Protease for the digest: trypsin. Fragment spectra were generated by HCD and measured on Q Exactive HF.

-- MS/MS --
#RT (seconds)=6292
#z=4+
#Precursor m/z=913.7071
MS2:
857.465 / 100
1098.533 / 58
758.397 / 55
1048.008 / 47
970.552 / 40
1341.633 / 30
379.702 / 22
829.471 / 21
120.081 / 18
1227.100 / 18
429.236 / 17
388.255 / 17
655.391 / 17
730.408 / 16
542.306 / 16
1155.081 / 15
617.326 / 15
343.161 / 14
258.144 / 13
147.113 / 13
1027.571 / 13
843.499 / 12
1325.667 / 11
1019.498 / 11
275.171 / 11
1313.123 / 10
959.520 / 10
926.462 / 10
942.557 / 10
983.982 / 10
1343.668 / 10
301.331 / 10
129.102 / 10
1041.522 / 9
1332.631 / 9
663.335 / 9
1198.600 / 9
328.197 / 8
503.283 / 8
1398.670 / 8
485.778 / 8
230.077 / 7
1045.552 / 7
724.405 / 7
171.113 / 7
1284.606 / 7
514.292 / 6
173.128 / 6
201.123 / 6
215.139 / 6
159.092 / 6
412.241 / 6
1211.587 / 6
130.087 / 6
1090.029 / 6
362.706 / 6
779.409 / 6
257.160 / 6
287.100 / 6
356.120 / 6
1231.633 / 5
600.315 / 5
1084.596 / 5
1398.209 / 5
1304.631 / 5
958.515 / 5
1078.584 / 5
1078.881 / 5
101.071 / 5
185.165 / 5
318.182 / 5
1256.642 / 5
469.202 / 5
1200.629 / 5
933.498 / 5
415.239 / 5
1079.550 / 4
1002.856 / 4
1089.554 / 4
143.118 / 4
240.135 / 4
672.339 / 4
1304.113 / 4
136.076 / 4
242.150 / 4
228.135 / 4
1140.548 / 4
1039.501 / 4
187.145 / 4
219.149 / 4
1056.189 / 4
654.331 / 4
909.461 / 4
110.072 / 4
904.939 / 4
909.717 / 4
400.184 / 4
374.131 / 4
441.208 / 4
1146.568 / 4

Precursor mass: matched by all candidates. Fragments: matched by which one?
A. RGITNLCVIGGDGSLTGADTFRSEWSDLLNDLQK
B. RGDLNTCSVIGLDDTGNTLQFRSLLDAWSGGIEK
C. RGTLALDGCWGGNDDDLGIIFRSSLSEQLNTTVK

RGITNLCVIGGDGSLTGADTFRSEWSDLLNDLQK, choice A. Matched b and y ions per candidate: 39 for A, 2 for B and 1 for C.

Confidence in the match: almost certain, 99%
Assigned peaks: [(857.465, "b8"), (1098.533, "y19++"), (758.397, "b7"), (1048.008, "y18++"), (970.552, "b9"), (1341.633, "y25++"), (379.702, "b7++"), (829.471, "a8"), (120.081, "imm. F"), (1227.100, "y22++"), (429.236, "b8++"), (388.255, "y3"), (655.391, "b6"), (730.408, "y6"), (542.306, "b5"), (1155.081, "y20++"), (617.326, "y5"), (343.161, "int(LND)"), (258.144, "y2-NH3"), (147.113, "y1"), (1027.571, "b10"), (843.499, "y7"), (1325.667, "b14-H2O"), (1019.498, "y17++"), (275.171, "y2"), (1313.123, "y24++"), (926.462, "y15++"), (942.557, "a9"), (983.982, "y16++"), (1343.668, "b14"), (129.102, "y1-H2O"), (1332.631, "y25-H2O++"), (663.335, "b14-H2O++"), (1198.600, "y21++"), (328.197, "b6++"), (503.283, "y4"), (485.778, "b9++"), (230.077, "int(ND)"), (1045.552, "y9"), (171.113, "int(GI)"), (1284.606, "y23++"), (514.292, "b10++"), (173.128, "int(SL-CO)"), (201.123, "int(SL)"), (215.139, "int(IT)"), (159.092, "imm. W"), (130.087, "y1-NH3"), (1090.029, "y19-NH3++"), (779.409, "b16++"), (257.160, "y2-H2O"), (287.100, "int(GGDG)"), (1231.633, "y10"), (600.315, "b12++"), (1084.596, "b11"), (958.515, "y8"), (101.071, "imm. Q"), (1256.642, "b13"), (143.118, "int(GI-CO)"), (672.339, "b14++"), (242.150, "int(LQ)"), (228.135, "int(NL)"), (1039.501, "y18-NH3++"), (187.145, "int(IT-CO)"), (909.461, "p-NH3++++"), (909.717, "p-NH3++++ 13C"), (1146.568, "b23++")]